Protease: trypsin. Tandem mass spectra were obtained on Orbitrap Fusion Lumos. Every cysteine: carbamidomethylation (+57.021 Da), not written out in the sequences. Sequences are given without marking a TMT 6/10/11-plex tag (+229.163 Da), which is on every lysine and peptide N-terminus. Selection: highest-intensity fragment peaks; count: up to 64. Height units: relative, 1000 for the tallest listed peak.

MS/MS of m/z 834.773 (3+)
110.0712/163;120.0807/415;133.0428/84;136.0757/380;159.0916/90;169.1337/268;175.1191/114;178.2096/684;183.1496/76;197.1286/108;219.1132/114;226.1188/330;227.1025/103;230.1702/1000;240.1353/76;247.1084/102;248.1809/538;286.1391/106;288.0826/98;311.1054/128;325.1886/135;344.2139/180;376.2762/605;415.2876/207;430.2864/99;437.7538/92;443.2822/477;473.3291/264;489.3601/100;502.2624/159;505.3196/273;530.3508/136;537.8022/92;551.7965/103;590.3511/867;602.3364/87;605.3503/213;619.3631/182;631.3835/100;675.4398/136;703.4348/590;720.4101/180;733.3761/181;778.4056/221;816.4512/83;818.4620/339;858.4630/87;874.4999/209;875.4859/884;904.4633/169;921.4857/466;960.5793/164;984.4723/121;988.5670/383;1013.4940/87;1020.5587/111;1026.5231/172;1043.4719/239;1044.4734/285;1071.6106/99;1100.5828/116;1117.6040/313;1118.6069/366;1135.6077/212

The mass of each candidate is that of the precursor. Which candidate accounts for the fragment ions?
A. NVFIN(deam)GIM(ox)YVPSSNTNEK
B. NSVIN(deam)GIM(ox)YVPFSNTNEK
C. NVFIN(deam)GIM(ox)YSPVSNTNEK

Chosen: C (NVFIN(deam)GIM(ox)YSPVSNTNEK). How many b and y ions match? 13 for A, 6 for B and 15 for C.

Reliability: confident, 99%
Annotation:
376.2762: y(1)+
505.3196: y(2)+
619.3631: y(3)+
720.4101: y(4)+
921.4857: y(6)+
1020.5587: y(7)+
1117.6040: y(8)+
344.2139: b(1)+
443.2822: b(2)+
590.3511: b(3)+
703.4348: b(4)+
818.4620: b(5)+
875.4859: b(6)+
988.5670: b(7)+
1135.6077: b(8)+
602.3364: y(3)-NH3+
904.4633: y(6)-NH3+
502.2624: y(7)-NH3++
1100.5828: y(8)-NH3+
858.4630: b(6)-NH3+
1071.6106: b(8)-CH4SO+
415.2876: a(2)+
675.4398: a(4)+
960.5793: a(7)+
169.1337: int(PV-CO)
197.1286: int(PV)
286.1391: int(IN(deam)G)
311.1054: int(M(ox)Y)
120.0807: imm F
136.0757: imm Y
230.1702: cleaved tag
1118.6069: y(8)+ M+1